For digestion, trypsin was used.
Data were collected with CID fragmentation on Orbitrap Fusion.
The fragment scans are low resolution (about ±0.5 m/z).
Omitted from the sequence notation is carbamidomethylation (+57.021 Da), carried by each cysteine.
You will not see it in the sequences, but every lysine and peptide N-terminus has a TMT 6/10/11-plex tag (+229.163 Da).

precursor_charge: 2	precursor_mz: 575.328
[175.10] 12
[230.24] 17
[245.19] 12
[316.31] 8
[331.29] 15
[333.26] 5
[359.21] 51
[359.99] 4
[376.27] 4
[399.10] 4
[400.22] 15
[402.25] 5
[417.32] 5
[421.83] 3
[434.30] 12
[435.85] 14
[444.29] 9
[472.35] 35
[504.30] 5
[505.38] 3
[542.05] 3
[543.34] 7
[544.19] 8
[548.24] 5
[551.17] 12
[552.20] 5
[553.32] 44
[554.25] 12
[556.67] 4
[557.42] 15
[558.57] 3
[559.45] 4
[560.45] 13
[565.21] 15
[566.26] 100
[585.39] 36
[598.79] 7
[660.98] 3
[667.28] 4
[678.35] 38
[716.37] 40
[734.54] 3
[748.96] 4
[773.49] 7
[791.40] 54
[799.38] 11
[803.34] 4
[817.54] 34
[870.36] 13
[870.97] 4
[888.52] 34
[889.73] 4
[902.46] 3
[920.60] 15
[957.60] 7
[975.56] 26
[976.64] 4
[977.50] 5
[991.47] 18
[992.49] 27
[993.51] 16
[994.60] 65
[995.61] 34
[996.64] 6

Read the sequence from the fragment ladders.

The neutral mass is 1148.641 Da for the 2+ precursor at m/z 575.328.

Take water plus a proton (19.018) as the start and read the y series from the C-terminus:
y1 175.10: +156.08 = R
y3 333.26: +158.16 = possibly A + S, or G + T
y4 434.30: +101.04 = T
y5 565.21: +130.91 = M
y6 678.35: +113.14 = L/I
y7 791.40: +113.05 = L/I
From: last y ion; to: whole peptide (MH+); difference: 358.25 = E with the terminal +229.16

The b ladder begins at 1.007 (a proton) and is read from the N-terminus:
b1 359.21: +358.20 = E with the terminal +229.16
b2 472.35: +113.14 = L/I
b3 585.39: +113.04 = L/I
b4 716.37: +130.98 = M
b5 817.54: +101.17 = T
b6 888.52: +70.98 = A
b7 975.56: +87.04 = S
Delta mass, final b ion to full peptide (MH+ minus water): 156.08 = R

With a calculated mass of 1148.643 Da, EILMTASR is the matched peptide. Caveat: nothing in these steps tells L from I.

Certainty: 99%
Explained peaks: 175.10 = y1 | 245.19 = y2-NH3 | 331.29 = a1 | 333.26 = y3 | 359.21 = b1 | 434.30 = y4 | 444.29 = a2 | 472.35 = b2 | 548.24 = y5-NH3 | 557.42 = a3 | 565.21 = y5 | 566.26 = p-H2O²⁺ | 585.39 = b3 | 678.35 = y6 | 716.37 = b4 | 773.49 = y7-H2O | 791.40 = y7 | 799.38 = b5-H2O | 817.54 = b5 | 888.52 = b6 | 957.60 = b7-H2O | 975.56 = b7 | 976.64 = b7+i